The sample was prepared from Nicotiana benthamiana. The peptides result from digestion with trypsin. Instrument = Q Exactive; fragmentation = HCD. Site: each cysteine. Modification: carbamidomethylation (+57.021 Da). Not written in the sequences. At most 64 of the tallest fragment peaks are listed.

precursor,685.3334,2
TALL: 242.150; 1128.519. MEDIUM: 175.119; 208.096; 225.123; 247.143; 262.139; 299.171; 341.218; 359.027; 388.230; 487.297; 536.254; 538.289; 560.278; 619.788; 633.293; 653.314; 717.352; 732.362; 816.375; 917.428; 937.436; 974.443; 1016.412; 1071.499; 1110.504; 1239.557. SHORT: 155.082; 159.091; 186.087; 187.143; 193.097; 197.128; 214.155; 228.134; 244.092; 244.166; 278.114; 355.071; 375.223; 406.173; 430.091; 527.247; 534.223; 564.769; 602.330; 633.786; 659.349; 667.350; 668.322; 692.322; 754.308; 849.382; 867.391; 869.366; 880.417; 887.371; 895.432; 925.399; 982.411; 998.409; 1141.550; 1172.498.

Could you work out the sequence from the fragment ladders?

Precursor: m/z 685.3334; charge: 2+; neutral mass: 1368.652 Da.

y ladder, read from the C-terminal end, beginning with water plus a proton (19.018):
y2 262.139: +243.121 = a mass that would fit D + K, or R + S
y3 375.223: +113.084 = L/I
y4 538.289: +163.066 = Y
y5 653.314: +115.025 = D
y6 816.375: +163.061 = Y
y7 917.428: +101.053 = T
y8 974.443: +57.015 = G
y9 1071.499: +97.056 = P
y10 1128.519: +57.020 = G
Gap between the last y ion and the whole peptide (MH+): 241.14 = a mass that would fit L/I + Q

From a start of one proton (1.007), the b ions read from the N-terminal end:
b2 242.150: +241.143 = a mass that would fit L/I + Q
b3 299.171: +57.021 = G
b? 717.352: +418.181 = residues left unassigned

Together the steps give {241.143}GPGTYDYL{243.121}, with each open stretch written as its mass. Mass does not tell L from I, so L stands for either.

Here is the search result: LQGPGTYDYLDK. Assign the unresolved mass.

Gap 241.143 -> LQ (241.143)
Gap 243.121 -> DK (243.122)
The peptide's calculated mass is 1368.656 Da.

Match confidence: secure, 99%
Peak annotations:
155.08 → int GP
186.09 → int QG
214.16 → a2
225.12 → b2-17
242.15 → b2
262.14 → y2
299.17 → b3
375.22 → y3
527.25 → y9-18(2+)
534.22 → int PGTYD
536.25 → y9(2+)
538.29 → y4
564.77 → y10(2+)
619.79 → y11-18(2+)
653.31 → y5
717.35 → b7
816.38 → y6
917.43 → y7
974.44 → y8
1071.50 → y9
1110.50 → y10-18
1128.52 → y10
1239.56 → y11-17